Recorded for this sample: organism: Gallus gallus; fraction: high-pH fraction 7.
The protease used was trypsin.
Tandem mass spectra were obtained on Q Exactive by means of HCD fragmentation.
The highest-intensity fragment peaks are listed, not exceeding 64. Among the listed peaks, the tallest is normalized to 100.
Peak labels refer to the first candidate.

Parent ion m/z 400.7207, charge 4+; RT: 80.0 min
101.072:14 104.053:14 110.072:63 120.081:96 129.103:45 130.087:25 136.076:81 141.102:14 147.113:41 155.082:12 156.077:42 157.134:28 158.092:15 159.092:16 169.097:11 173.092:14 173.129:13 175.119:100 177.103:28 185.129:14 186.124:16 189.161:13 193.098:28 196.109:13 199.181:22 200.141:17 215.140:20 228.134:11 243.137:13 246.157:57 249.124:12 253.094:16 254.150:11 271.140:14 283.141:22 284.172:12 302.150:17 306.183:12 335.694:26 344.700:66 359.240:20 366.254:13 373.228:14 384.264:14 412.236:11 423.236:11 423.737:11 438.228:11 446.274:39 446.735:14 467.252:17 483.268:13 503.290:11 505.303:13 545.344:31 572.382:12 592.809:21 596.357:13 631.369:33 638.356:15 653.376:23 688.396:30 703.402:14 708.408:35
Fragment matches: 101.07 [immonium Q], 110.07 [immonium H], 136.08 [immonium Y], 158.09 [y1-NH3], 175.12 [y1], 246.16 [y2], 283.14 [b2-NH3], 359.24 [y3], 423.24 [y7²⁺], 423.74 [y7²⁺ M+1], 438.23 [b7-NH3²⁺], 446.27 [y4], 446.74 [b7²⁺], 545.34 [y5], 592.81 [y10-NH3²⁺], 708.41 [y6]
Peptide call: [Carbamidomethyl]-NKVQIDHYVSIAR - 45%; NK[Carbamidomethyl]VQIDHYVSIAR - 25%
Neutral mass: 1598.854 Da